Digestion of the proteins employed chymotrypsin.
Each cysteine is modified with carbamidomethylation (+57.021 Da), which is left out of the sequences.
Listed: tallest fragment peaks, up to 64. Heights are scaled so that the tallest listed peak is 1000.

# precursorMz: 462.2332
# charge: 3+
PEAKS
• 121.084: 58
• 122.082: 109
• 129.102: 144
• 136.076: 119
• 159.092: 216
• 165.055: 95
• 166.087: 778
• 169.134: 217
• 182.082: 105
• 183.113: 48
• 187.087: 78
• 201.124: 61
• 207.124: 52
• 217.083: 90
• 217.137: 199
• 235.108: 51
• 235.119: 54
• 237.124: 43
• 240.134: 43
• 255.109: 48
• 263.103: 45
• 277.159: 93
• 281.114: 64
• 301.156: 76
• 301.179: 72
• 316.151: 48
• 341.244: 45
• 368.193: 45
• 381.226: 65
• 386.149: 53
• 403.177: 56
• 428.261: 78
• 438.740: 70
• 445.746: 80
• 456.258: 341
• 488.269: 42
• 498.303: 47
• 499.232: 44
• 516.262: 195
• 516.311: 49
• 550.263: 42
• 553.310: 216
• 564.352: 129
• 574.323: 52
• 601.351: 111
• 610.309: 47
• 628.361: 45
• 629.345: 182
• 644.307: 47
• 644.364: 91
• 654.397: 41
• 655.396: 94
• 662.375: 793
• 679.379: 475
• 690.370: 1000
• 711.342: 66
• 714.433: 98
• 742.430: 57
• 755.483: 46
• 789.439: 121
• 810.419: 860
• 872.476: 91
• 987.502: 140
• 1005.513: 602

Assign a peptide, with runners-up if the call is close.
ERGLPHVTDVDF [confident, 99%]

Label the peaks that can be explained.
690.370 = b(6), 662.375 = a(6), 166.087 = y(1), 1005.513 = b(9), 456.258 = b(4), 553.310 = b(5), 987.502 = b(9)-H2O, 789.439 = b(7), 277.159 = b(5)++, 872.476 = b(8)-H2O, 445.746 = b(8)++, 428.261 = a(4), 281.114 = y(2), 316.151 = int. VTD, 610.309 = b(11)++, 263.103 = y(2)-H2O, 550.263 = int. PHVTD

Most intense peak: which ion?
Peak m/z 690.370 -> b(6): the first 6 residues (ERGLPH), charge 1+.